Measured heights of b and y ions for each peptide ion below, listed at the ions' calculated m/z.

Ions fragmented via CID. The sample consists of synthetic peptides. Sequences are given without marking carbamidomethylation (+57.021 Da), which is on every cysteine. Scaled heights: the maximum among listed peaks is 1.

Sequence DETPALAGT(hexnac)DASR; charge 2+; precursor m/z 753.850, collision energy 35
1262.622:0.020 y11
1245.548:0.010 b11
1161.575:0.170 y10
1064.522:0.010 y9
1059.484:0.130 b9
993.485:0.100 y8
880.401:0.350 y7
809.364:0.490 y6
698.336:0.690 b7
696.336:0.010 y12++
631.815:0.320 y11++
627.298:0.530 b6
581.291:1.000 y10++
514.214:0.100 b5
448.215:0.120 y4
346.124:0.360 b3
333.188:0.060 y3
262.151:0.030 y2
245.077:0.140 b2

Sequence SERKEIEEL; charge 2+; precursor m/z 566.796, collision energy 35
1001.490:0.049 b8
916.510:0.012 y7
872.447:0.561 b7
760.409:0.049 y6
743.405:0.390 b6
630.321:0.207 b5
523.280:0.122 y8++
503.271:0.073 y4
501.278:1.000 b4
458.759:0.500 y7++
436.727:0.281 b7++
390.187:0.037 y3
380.708:0.061 y6++
373.183:0.085 b3
372.206:0.159 b6++
315.664:0.024 b5++
261.145:0.085 y2
217.082:0.037 b2

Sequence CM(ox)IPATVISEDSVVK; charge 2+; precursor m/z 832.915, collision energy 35
1518.718:0.020 b14
1419.649:0.010 b13
1357.757:0.110 y13
1244.673:1.000 y12
1233.549:0.010 b11
1147.620:0.030 y11
1118.522:0.020 b10
1076.583:0.060 y10
989.479:0.010 b9
975.536:0.070 y9
902.447:0.050 b8
876.467:0.150 y8
789.363:0.090 b7
763.383:0.110 y7
690.295:0.050 b6
679.382:0.030 y13++
676.351:0.020 y6
622.840:0.050 y12++
589.247:0.030 b5
547.309:0.020 y5
518.210:0.010 b4
432.282:0.020 y4
421.157:0.210 b3
308.073:0.120 b2

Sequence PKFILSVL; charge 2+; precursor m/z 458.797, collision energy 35
819.534:0.047 y7
785.492:0.860 b7
691.439:0.116 y6
686.424:0.419 b6
599.392:0.837 b5
544.370:0.047 y5
486.307:0.419 b4
431.286:0.349 y4
393.250:1.000 b7++
373.223:0.070 b3
318.202:0.209 y3
300.199:0.047 b5++
231.170:0.279 y2
226.155:0.186 b2
132.102:0.070 y1

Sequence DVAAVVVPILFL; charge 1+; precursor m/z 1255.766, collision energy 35
1124.671:1.000 b11
1041.671:0.010 y10
977.603:0.530 b10
970.634:0.020 y9
899.596:0.020 y8
864.519:0.120 b9
800.528:0.050 y7
751.435:0.020 b8
701.460:0.130 y6
654.382:0.420 b7
602.391:0.520 y5
555.314:0.210 b6
456.245:0.060 b5
357.177:0.010 b4

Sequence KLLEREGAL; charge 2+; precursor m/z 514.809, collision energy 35
900.515:0.750 y8
897.515:0.030 b8
826.478:0.010 b7
787.431:1.000 y7
769.457:0.060 b6
674.347:0.280 y6
640.414:0.040 b5
545.304:0.150 y5
484.313:0.030 b4
450.761:0.020 y8++
449.261:0.250 b8++
413.743:0.030 b7++
385.232:0.050 b6++
355.270:0.040 b3
337.677:0.040 y6++
320.711:0.010 b5++
242.186:0.070 b2

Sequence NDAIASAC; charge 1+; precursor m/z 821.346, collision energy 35
707.303:0.045 y7
643.305:1.000 b7
592.276:0.149 y6
572.267:0.343 b6
521.239:0.179 y5
485.235:0.761 b5
414.198:0.179 b4
408.155:0.537 y4
337.118:0.060 y3
301.114:0.269 b3
230.077:0.030 b2

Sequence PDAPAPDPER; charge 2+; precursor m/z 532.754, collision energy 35
967.448:0.050 y9
890.389:0.020 b9
852.421:0.220 y8
781.384:1.000 y7
684.331:0.130 y6
664.294:0.390 b7
613.294:0.450 y5
516.241:0.010 y4
452.214:0.200 b5
426.714:0.340 y8++
401.214:0.520 y3
391.196:0.100 y7++
381.177:0.060 b4
342.669:0.020 y6++
307.151:0.010 y5++
284.124:0.420 b3
213.087:0.260 b2
175.119:0.020 y1

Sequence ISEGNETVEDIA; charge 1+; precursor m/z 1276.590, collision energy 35
1187.543:1.000 b11
1163.506:0.020 y11
1076.474:0.040 y10
1074.459:0.450 b10
959.432:0.080 b9
947.432:0.020 y9
830.389:0.180 b8
731.321:0.020 b7
630.273:0.030 b6

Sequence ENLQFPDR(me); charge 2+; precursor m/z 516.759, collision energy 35
844.384:0.010 b7
789.425:0.090 y6
676.341:0.170 y5
632.304:0.100 b5
548.283:0.680 y4
485.235:0.090 b4
401.214:1.000 y3
395.216:0.050 y6++
357.177:0.050 b3
338.674:0.210 y5++
304.162:0.010 y2
244.093:0.050 b2
189.135:0.020 y1

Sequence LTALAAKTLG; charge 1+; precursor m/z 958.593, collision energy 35
883.561:1.000 b9
770.477:0.570 b8
744.461:0.030 y8
673.424:0.030 y7
669.429:0.220 b7
560.340:0.030 y6
541.334:0.200 b6
489.303:0.070 y5
470.297:0.060 b5
418.266:0.050 y4

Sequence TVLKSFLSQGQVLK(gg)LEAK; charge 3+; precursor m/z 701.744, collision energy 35
1401.810:0.060 b13
1314.738:0.010 y11
1288.726:0.080 b12
1227.706:0.010 y10
1189.658:0.090 b11
1099.647:0.180 y9
1061.599:0.080 b10
1042.625:0.080 y8
1004.578:0.120 b9
1001.588:0.020 y17++
979.060:0.110 b17++
952.054:0.230 y16++
943.541:0.180 b16++
914.567:0.470 y7
895.512:0.170 y15++
879.020:0.110 b15++
876.519:0.160 b8
831.465:0.340 y14++
822.478:0.170 b14++
815.499:1.000 y6
789.487:0.320 b7
787.949:0.110 y13++
714.414:0.090 y12++
702.414:0.030 y5
676.403:0.150 b6
657.872:0.230 y11++
644.867:0.340 b12++
614.356:0.100 y10++
595.332:0.250 b11++
550.327:0.190 y9++
531.303:0.080 b10++
529.334:0.080 b5
521.816:0.040 y8++
502.792:0.050 b9++
460.277:0.290 y4
457.787:0.100 y7++
442.302:0.070 b4
438.763:0.040 b8++
408.253:0.100 y6++
395.247:0.030 b7++
351.711:0.010 y5++
347.193:0.100 y3
338.705:0.020 b6++
314.207:0.080 b3
218.150:0.090 y2
201.123:0.030 b2

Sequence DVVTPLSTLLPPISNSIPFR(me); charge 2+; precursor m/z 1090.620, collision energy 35
1766.021:0.030 y16
1747.984:0.100 b17
1555.884:0.030 y14
1468.852:0.050 y13
1433.825:0.020 b14
1367.805:0.080 y12
1346.793:0.060 b13
1254.720:0.460 y11
1141.636:0.560 y10
1044.584:0.040 y9
1039.603:1.000 b10
926.519:0.170 b9
834.447:0.120 y7
813.435:0.030 b8
747.415:0.020 y6
712.388:0.030 b7
633.372:0.010 y5
625.356:0.070 b6
512.271:0.010 b5
433.256:0.100 y3

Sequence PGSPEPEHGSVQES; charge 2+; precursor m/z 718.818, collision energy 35
1339.576:0.020 y13
1282.555:0.030 y12
1202.544:0.080 b12
1195.523:0.200 y11
1098.470:0.030 y10
1074.485:0.250 b11
975.417:0.090 b10
969.427:0.850 y9
888.385:0.070 b9
872.374:0.020 y8
831.363:0.340 b8
743.332:0.180 y7
694.304:0.150 b7
670.292:0.050 y13++
666.297:1.000 b13++
641.781:0.080 y12++
606.273:0.110 y6
601.775:0.440 b12++
598.265:0.230 y11++
565.262:0.030 b6
549.251:0.030 y5
537.746:0.040 b11++
488.212:0.020 b10++
485.217:0.020 y9++
468.209:0.420 b5
462.219:0.020 y4
372.170:0.030 y7++
363.151:0.060 y3
339.166:0.030 b4
242.114:0.070 b3
235.092:0.010 y2